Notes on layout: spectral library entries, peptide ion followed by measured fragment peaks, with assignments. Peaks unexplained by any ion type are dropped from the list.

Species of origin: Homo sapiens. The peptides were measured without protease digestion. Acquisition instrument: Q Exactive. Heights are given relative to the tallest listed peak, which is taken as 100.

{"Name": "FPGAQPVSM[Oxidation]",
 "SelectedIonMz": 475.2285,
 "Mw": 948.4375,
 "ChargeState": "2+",
 "mz": [155.081, 166.053, 169.134, 189.087, 197.129, 217.133, 226.119, 235.075, 245.129, 253.085, 284.159, 302.150, 325.187, 345.193, 354.177, 373.187, 431.193, 449.206, 451.228, 473.251, 484.219, 501.245, 550.299, 598.298, 669.372, 680.340, 697.366, 766.384, 784.391],
 "height": [4, 60, 12, 37, 6, 9, 10, 15, 6, 100, 5, 7, 5, 7, 60, 9, 9, 22, 4, 15, 13, 81, 12, 12, 14, 3, 25, 7, 5],
 "ion": ["internal PG", "y1", "internal PV-CO", "y2-CH4SO", "internal PV", "a2", "internal QP", "y2-H2O", "b2", "y2", "internal PVS", "b3", "internal QPV", "a4", "internal PGAQ", "b4", "y4-H2O", "y4", "internal PGAQP", "a5", "b5-NH3", "b5", "internal PGAQPV", "b6", "a7", "b7-NH3", "b7", "b8-H2O", "b8"]}
P(correct): 0.99

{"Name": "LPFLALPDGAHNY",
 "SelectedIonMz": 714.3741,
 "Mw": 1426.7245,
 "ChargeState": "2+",
 "mz": [120.078, 136.076, 182.081, 183.149, 211.144, 217.135, 233.167, 245.128, 261.159, 332.196, 358.213, 429.249, 433.182, 443.301, 471.296, 514.341, 542.336, 561.242, 592.245, 657.827, 773.321, 886.403, 957.442, 1070.517, 1217.590],
 "height": [30, 11, 8, 19, 20, 12, 4, 24, 10, 9, 48, 29, 16, 10, 11, 11, 23, 16, 10, 10, 100, 37, 47, 19, 20],
 "ion": ["immonium F", "immonium Y", "y1", "a2", "b2", "internal PF-CO", "internal FL-CO", "internal PF", "internal FL", "internal FLA", "b3", "internal PFLA", "y3", "a4", "b4", "a5", "b5", "y5", "internal PDGAHN", "y12²⁺", "y7", "y8", "y9", "y10", "y11"]}
P(correct): 0.99

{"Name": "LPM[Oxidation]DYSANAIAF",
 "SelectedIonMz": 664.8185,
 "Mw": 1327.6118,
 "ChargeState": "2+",
 "mz": [136.075, 157.134, 166.086, 183.149, 185.129, 186.087, 211.145, 237.124, 245.096, 344.155, 360.120, 523.186, 608.279, 636.270, 705.295, 723.308, 794.341, 891.355, 908.384, 951.419, 961.410, 962.391, 979.420],
 "height": [16, 6, 56, 4, 5, 5, 6, 41, 5, 6, 12, 11, 6, 12, 9, 9, 15, 10, 100, 17, 23, 40, 95],
 "ion": ["immonium Y", "internal AI-CO", "y1", "a2", "internal AI", "internal AN", "b2", "y2", "internal PM[Oxidation]", "internal SANA", "internal PM[Oxidation]D", "internal PM[Oxidation]DY", "a5", "b5", "b6-H2O", "b6", "b7", "b8-NH3", "b8", "a9", "b9-H2O", "b9-NH3", "b9"]}
P(correct): 0.99

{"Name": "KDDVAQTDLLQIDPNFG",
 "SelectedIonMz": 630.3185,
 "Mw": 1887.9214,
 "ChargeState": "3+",
 "mz": [184.109, 212.103, 217.083, 223.108, 229.118, 242.150, 244.129, 327.130, 355.234, 357.178, 359.170, 417.177, 434.204, 458.225, 470.261, 529.264, 532.204, 549.231, 640.296, 657.321, 758.365, 873.391, 958.488, 968.472, 969.461, 986.479, 1099.562, 1227.613, 1340.702, 1438.709, 1455.725],
 "height": [11, 49, 6, 27, 7, 14, 44, 13, 7, 13, 7, 34, 30, 15, 9, 20, 17, 8, 6, 34, 8, 100, 7, 7, 8, 97, 47, 24, 7, 6, 40],
 "ion": ["internal PN-CO", "internal PN", "internal TD", "y2", "internal DL", "internal LQ", "b2", "internal DPN", "internal LLQ", "internal QID", "internal PNF", "y4-NH3", "y4", "b4", "internal DLLQ", "b5", "y5-NH3", "y5", "b6-NH3", "b6", "b7", "b8", "a9", "b9-H2O", "b9-NH3", "b9", "b10", "b11", "b12", "b13-NH3", "b13"]}
P(correct): 0.99

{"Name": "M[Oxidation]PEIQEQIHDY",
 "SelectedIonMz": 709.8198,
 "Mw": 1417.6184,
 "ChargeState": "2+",
 "mz": [136.076, 181.096, 245.096, 310.139, 374.142, 434.167, 615.286, 636.301, 677.817, 804.350, 915.385, 932.404, 1045.489, 1174.539],
 "height": [55, 35, 25, 31, 29, 100, 35, 34, 45, 80, 59, 53, 76, 56],
 "ion": ["immonium Y", "b2-CH4SO", "b2", "b3-CH4SO", "b3", "y3", "b5", "y10²⁺", "precursor-CH4SO²⁺", "y6", "y7-NH3", "y7", "y8", "y9"]}
P(correct): 0.99